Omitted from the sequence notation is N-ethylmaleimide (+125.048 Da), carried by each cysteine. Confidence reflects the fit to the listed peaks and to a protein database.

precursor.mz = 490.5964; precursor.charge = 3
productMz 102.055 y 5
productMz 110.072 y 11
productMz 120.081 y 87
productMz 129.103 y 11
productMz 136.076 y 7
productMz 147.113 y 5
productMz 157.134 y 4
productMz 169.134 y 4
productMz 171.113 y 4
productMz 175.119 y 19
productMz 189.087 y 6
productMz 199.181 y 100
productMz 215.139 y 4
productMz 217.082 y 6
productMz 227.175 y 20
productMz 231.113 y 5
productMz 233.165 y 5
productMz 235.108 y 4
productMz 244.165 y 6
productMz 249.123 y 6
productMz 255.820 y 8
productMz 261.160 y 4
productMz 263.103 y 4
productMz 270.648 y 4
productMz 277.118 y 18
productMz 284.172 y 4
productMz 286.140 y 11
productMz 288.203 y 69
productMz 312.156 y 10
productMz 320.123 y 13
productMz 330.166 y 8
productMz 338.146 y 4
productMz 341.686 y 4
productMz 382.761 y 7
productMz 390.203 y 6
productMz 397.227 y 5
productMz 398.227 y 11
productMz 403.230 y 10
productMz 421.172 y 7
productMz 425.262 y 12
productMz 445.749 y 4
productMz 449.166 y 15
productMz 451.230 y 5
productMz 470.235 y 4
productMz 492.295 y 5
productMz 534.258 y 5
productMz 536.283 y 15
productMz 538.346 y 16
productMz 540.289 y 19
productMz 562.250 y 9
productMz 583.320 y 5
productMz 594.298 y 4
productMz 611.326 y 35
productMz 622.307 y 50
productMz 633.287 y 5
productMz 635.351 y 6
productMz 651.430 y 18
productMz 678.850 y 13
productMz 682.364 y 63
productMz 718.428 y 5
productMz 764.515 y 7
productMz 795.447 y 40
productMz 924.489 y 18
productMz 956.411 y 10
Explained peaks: 175.119: y1 +R, 288.203: y2 +L, 403.230: y3 +D, 540.289: y4 +H, 270.648: y4²⁺, 611.326: y5 +A, 682.364: y6 +A, 341.686: y6²⁺, 795.447: y7 +L, 398.227: y7²⁺, 924.489: y8 +E, 536.283: y9²⁺ +F, 622.307: y11²⁺ +GD, 678.850: y12²⁺ +L, 227.175: b2 +LL, 594.298: y5-NH3, 199.181: a2, 171.113: internal LG, 235.108: internal DF-CO, 249.123: internal FE-CO, 263.103: internal DF, 277.118: internal FE, 286.140: internal LGD, 320.123: internal GDF, 390.203: internal FEL, 449.166: internal GDFE, 102.055: imm(E), 110.072: imm(H), 120.081: imm(F)
Best match: LLGDFELAAHDLR [0.99]
Formula: C66H104N18O20 | Calculated mass: 1468.7674 Da | Matched intensity: 74% | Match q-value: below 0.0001 | Species: Drosophila melanogaster | Measured neutral mass: 1468.767 Da | Residues whose order the peaks leave open: G3-D4

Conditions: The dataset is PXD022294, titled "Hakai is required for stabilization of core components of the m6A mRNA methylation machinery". Source species: Drosophila melanogaster. Experimental condition: strain: S2R+; material: cells; genotype: control knockdown (lacZ dsRNA). The sample was digested using trypsin. Peptides were fragmented with HCD and the spectra were recorded on Q Exactive Plus.